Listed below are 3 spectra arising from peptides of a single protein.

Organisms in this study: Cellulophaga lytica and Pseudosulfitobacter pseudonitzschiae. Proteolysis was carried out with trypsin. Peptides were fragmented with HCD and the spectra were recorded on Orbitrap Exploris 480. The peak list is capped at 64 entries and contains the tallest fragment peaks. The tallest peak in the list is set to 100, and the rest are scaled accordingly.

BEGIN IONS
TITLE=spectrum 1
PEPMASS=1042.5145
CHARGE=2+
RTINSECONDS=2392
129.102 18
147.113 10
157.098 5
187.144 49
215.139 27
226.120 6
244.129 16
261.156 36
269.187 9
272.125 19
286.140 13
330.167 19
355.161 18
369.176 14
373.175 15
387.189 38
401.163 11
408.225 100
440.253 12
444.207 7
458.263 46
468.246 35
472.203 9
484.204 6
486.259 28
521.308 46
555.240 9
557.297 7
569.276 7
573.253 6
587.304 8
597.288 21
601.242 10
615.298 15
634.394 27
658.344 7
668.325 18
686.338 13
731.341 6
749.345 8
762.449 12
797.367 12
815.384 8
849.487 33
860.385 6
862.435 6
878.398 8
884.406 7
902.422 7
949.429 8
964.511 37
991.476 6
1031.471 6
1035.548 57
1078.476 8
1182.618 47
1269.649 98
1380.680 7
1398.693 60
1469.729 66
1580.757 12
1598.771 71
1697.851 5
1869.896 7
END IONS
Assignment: TLDGVEAESFADSQLIFNK (99%)
Explained peaks: 129.102: y1-18, 147.113: y1, 157.098: GV internal, 187.144: a2, 215.139: b2, 244.129: y2-17, 261.156: y2, 272.125: DGV internal, 286.140: LDG internal, 330.167: b3, 369.176: b4-18, 387.189: b4, 408.225: y3, 444.207: DSQL internal, 458.263: a5, 468.246: b5-18, 486.259: b5, 521.308: y4, 587.304: a6, 597.288: b6-18, 615.298: b6, 634.394: y5, 658.344: a7, 668.325: b7-18, 686.338: b7, 762.449: y6, 797.367: b8-18, 815.384: b8, 849.487: y7, 884.406: b9-18, 964.511: y8, 1031.471: b10-18, 1035.548: y9, 1182.618: y10, 1269.649: y11, 1380.680: y12-18, 1398.693: y12, 1469.729: y13, 1580.757: y14-18, 1598.771: y14, 1697.851: y15, 1869.896: y17

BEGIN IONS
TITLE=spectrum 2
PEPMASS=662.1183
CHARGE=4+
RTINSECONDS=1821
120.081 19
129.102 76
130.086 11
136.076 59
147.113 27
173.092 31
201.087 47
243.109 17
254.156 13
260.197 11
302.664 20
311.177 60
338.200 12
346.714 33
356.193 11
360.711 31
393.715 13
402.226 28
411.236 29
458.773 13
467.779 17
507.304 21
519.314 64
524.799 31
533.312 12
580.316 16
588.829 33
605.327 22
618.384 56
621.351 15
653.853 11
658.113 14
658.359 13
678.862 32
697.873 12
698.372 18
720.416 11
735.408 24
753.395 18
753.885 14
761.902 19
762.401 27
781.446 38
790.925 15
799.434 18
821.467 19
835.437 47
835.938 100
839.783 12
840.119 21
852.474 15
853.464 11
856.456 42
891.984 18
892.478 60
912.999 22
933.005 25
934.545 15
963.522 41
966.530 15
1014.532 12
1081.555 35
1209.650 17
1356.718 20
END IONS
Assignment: KAGIHNVTLNQIFKDNAYVGTTLK (99%)
Explained peaks: 120.081: b3-18^2+, 129.102: y1-18, 130.086: y1-17, 136.076: imm Y, 147.113: y1, 243.109: NQ internal, 254.156: b5^2+, 260.197: y2, 302.664: b6-17^2+, 311.177: b6^2+, 356.193: LNQ internal, 360.711: b7^2+, 402.226: b8-18^2+, 411.236: b8^2+, 458.773: b9-18^2+, 467.779: b9^2+, 507.304: b5, 519.314: y5, 524.799: b10^2+, 580.316: b11-17^2+, 588.829: b11^2+, 605.327: y11^2+, 618.384: y6, 621.351: b6, 678.862: y12^2+, 720.416: b7, 735.408: y13^2+, 762.401: b21^3+, 781.446: y7, 790.925: y14-17^2+, 799.434: y14^2+, 821.467: b8, 839.783: y23^3+, 840.119: y23^3+ isotope, 856.456: y15^2+, 912.999: y16^2+, 933.005: b17^2+, 934.545: b9, 963.522: y17^2+, 966.530: y9, 1014.532: b18^2+, 1081.555: y10, 1209.650: y11, 1356.718: y12

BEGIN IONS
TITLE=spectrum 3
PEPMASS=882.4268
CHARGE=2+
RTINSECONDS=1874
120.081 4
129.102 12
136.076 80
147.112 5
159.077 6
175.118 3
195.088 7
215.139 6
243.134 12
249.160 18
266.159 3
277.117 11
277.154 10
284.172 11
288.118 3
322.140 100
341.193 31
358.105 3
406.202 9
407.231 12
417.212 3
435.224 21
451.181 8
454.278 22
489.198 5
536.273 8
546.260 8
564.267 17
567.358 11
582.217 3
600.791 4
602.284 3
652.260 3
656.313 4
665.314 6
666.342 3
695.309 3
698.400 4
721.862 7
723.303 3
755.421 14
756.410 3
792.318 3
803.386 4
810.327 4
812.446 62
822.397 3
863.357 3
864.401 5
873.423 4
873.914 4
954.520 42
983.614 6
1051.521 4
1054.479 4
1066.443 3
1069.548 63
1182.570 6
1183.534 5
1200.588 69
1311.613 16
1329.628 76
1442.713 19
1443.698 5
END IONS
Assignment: SAYIEMDAAGGMIIGHK (99%)
Explained peaks: 129.102: y1-18, 136.076: imm Y, 147.112: y1, 159.077: b2, 195.088: GH internal, 215.139: IE-28 internal, 243.134: IE internal, 249.160: YI-28 internal, 266.159: y2-18, 277.154: YI internal, 284.172: y2, 322.140: b3, 341.193: y3, 407.231: a4, 417.212: b4-18, 435.224: b4, 454.278: y4, 489.198: IEMD internal, 536.273: a5, 546.260: b5-18, 564.267: b5, 567.358: y5, 600.791: y12^2+, 656.313: y13-18^2+, 665.314: y13^2+, 695.309: b6, 698.400: y6, 721.862: y14^2+, 755.421: y7, 792.318: b7-18, 803.386: y15^2+, 810.327: b7, 812.446: y8, 863.357: b8-18, 873.423: parent-18^2+, 873.914: parent-17^2+, 954.520: y10, 1066.443: b11, 1069.548: y11, 1182.570: y12-18, 1200.588: y12, 1311.613: y13-18, 1329.628: y13, 1442.713: y14

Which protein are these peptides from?
PKD/Chitinase domain-containing protein (Celly_2489, F0RI25, Cellulophaga lytica).

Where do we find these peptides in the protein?
KAGIHNVTLNQIFKDNAYVGTTLK (93-116), TLDGVEAESFADSQLIFNK (325-343), SAYIEMDAAGGMIIGHK (392-408).

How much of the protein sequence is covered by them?
60/521 residues (12%).